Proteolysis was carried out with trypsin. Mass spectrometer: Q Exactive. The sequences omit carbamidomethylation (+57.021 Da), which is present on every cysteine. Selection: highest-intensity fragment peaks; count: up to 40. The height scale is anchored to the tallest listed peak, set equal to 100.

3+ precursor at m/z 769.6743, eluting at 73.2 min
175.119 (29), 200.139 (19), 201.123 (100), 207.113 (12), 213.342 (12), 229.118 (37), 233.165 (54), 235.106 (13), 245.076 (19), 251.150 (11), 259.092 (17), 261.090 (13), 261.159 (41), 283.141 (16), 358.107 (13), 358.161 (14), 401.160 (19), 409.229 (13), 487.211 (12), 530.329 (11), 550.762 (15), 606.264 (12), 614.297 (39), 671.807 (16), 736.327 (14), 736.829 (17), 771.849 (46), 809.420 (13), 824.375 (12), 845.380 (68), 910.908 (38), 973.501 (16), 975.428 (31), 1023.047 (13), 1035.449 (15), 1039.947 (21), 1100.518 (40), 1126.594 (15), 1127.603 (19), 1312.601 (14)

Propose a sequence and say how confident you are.
DLEEMFAEDVMEEHREAAR - almost certain, 99%

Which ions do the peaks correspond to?
y1 = 175.119; a2 = 201.123; b2 = 229.118; int. ED = 245.076; int. EE = 259.092; int. EM = 261.090; b3 = 358.161; y10^2+ = 614.297; y11^2+ = 671.807; y12^2+ = 736.327; y12^2+ 13C = 736.829; y13^2+ = 771.849; y14^2+ = 845.380; y15^2+ = 910.908; y16^2+ = 975.428; y17^2+ = 1039.947

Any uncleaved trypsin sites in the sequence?
1 missed, following R15.

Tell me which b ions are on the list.
b2 and b3.